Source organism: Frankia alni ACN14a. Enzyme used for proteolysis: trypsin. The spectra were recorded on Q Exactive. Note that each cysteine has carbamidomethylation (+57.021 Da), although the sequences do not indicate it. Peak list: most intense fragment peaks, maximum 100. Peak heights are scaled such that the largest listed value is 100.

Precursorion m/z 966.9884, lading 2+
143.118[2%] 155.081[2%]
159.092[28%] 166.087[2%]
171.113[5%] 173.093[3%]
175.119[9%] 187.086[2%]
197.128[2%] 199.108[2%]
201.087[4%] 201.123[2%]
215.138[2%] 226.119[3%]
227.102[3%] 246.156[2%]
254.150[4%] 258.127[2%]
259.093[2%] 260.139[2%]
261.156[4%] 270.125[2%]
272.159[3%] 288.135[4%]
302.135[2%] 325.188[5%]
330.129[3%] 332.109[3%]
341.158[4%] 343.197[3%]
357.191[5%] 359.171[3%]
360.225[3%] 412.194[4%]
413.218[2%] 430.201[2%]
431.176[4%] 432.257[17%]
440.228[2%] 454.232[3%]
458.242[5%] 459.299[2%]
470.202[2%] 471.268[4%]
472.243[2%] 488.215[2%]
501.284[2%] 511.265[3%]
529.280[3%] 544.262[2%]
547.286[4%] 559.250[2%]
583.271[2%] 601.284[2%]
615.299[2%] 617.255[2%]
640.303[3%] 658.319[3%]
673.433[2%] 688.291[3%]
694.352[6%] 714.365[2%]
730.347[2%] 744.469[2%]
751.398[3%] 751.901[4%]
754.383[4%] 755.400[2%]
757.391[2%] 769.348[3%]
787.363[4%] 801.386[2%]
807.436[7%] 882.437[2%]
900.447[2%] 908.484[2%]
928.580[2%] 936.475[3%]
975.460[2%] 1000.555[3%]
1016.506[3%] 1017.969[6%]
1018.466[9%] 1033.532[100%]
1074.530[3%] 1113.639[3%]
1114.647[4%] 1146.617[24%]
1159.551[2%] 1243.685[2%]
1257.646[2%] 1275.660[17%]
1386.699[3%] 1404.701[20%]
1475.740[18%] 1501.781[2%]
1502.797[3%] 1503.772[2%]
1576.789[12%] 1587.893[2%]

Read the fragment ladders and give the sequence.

The precursor at m/z 966.9884, charge 2+, has a neutral mass of 1931.962 Da.

Here is the y series, read from the C-terminus and starting from water plus a proton (19.018):
y1 175.119: +156.101 = R
y? 432.257: +257.138 = a gap, perhaps E + K, or R + T
y? 547.286: +115.029 = D
y? 694.352: +147.066 = F
y? 807.436: +113.084 = L/I
y? 936.475: +129.039 = E
y? 1033.532: +97.057 = P
y? 1146.617: +113.085 = L/I
y? 1275.660: +129.043 = E
y? 1404.701: +129.041 = E
y? 1475.740: +71.039 = A
y? 1576.789: +101.049 = T
Spacing between the final y ion and MH+: 356.18 = a stretch that the mass alone does not identify

Take a proton (1.007) as the start and read the b series from the N-terminus:
b2 171.113: +170.106 = a gap, perhaps A + V, or G + L/I
b3 357.191: +186.078 = W
b4 458.242: +101.051 = T
b5 529.280: +71.038 = A
b6 658.319: +129.039 = E
b7 787.363: +129.044 = E
b8 900.447: +113.084 = L/I
b? 1386.699: +486.252 = a stretch that the mass alone does not identify

Partial sequence: [gap 170.106]WTAEELPELFD[gap 257.138]R. Read L as L or I.

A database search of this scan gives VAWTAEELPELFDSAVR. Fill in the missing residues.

170.106 = VA (calculated 170.106)
257.138 = SAV (calculated 257.138)
The whole peptide comes to 1931.963 Da, against 1931.962 measured.

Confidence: confident
Labelled peaks: y1+ = 175.12, y4+ = 432.26, y5+ = 547.29, y6+ = 694.35, y7+ = 807.44, y8+ = 936.48, y9+ = 1033.53, y10+ = 1146.62, y11+ = 1275.66, y12+ = 1404.70, y13+ = 1475.74, y14+ = 1576.79, b2+ = 171.11, b3+ = 357.19, b4+ = 458.24, b5+ = 529.28, b6+ = 658.32, b7+ = 787.36, b8+ = 900.45, b12+ = 1386.70, y9-NH3+ = 1016.51, y11-H2O+ = 1257.65, b4-H2O+ = 440.23, b5-H2O+ = 511.27, b7-H2O+ = 769.35, b8-H2O+ = 882.44, a2+ = 143.12, a5+ = 501.28, internal-TA-H2O = 155.08, internal-TA = 173.09, internal-PE-CO = 199.11, internal-AE = 201.09, internal-PE = 227.10, internal-EE = 259.09, internal-WT-CO = 260.14, internal-WT-H2O = 270.13, internal-WT = 288.14, internal-TAE = 302.14, internal-AEE = 330.13, internal-AWT = 359.17, internal-TAEE = 431.18, internal-WTAE = 488.22, Imm-W = 159.09
Further peaks fit a co-eluting peptide: VM[+15.9949]QTSKPLVIISEDVEGEALATLVVNK/3 at m/z 967.20, with y2+ = 261.16, y3+ = 360.23, y9+ = 928.58, b9+ = 1000.56, b10+ = 1113.64, y11+ = 1114.65, y12+ = 1243.69